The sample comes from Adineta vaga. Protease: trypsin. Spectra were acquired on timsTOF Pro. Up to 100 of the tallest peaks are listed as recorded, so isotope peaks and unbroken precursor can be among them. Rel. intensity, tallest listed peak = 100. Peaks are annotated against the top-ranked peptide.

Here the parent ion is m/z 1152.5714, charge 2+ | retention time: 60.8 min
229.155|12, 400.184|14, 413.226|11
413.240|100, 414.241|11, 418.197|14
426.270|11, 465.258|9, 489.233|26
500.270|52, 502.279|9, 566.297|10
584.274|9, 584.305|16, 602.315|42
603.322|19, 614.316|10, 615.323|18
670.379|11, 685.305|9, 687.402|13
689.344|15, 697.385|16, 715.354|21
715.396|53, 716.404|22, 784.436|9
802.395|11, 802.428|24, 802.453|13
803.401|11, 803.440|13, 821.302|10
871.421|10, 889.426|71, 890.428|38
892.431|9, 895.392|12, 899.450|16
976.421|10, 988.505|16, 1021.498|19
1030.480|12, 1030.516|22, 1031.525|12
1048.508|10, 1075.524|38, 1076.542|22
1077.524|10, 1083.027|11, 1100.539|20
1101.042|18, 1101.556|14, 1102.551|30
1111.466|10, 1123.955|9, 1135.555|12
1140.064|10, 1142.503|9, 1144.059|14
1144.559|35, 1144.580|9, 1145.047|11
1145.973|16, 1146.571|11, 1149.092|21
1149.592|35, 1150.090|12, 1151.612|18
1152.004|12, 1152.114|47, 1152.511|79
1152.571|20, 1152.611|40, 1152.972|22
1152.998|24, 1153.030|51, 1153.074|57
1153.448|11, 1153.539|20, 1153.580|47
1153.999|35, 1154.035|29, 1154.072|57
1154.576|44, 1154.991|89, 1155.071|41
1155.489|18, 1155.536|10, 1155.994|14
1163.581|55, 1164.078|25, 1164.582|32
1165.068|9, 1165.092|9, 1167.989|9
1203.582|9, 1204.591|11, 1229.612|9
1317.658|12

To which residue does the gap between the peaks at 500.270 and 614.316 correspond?
The spacing comes out at 114.046. That corresponds to asparagine (N), residue mass 114.043.

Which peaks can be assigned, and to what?
229.155	y2
400.184	b4-H2O
413.240	y4
414.241	y4 13C
418.197	b4
426.270	int(QALL)
489.233	b5
500.270	y5
584.305	b6-H2O
602.315	b6
603.322	b6 13C
614.316	y6
687.402	a7
697.385	b7-H2O
715.354	y7
715.396	b7
716.404	b7 13C
802.395	y8
802.428	b8
803.401	y8 13C
871.421	y9-H2O
889.426	y9
890.428	y9 13C
899.450	b9-NH3
988.505	y10
1030.516	b10
1031.525	b10 13C
1075.524	y11
1144.059	prec-NH3^2
1144.559	prec-NH3^2 13C
1146.571	y12
1152.571	prec^2
1203.582	y13
1204.591	y13 13C
1229.612	b13

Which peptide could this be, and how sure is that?
TTSQALLSNNAGASVSSTNSPSPL
Probability correct: 99%
Could also be: none in contention

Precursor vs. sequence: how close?
We calculate m/z 1152.5693, so the error is +1.8 ppm.

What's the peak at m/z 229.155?
Ion y2 is the peak at m/z 229.155: the last 2 residues (PL), charge 1+.